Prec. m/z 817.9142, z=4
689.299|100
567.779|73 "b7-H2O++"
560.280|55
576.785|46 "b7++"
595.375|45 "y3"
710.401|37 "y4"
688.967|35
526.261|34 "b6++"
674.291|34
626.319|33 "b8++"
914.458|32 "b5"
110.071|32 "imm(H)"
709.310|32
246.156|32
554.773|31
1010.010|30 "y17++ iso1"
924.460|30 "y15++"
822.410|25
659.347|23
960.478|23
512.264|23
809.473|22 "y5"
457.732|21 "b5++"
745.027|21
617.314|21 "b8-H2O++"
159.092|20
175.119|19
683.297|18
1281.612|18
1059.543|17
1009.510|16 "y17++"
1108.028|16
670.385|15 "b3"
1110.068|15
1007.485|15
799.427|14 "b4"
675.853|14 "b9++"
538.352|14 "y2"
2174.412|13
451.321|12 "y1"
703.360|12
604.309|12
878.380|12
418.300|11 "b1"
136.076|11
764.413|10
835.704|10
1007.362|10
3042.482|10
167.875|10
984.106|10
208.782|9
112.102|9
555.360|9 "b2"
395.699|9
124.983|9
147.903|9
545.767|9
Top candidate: [TMTpro]-LHDEDHTVVASNNGPAFTVEVDGSK[TMTpro] plus a sodium ion in place of a proton (+21.982 Da), site not determined, 90%
Measured neutral mass: 3267.628 Da

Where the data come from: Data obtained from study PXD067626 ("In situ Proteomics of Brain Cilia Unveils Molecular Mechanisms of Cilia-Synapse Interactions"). The biological material was derived from Mus musculus. Digestion protease: trypsin. The method of fragmentation was HCD.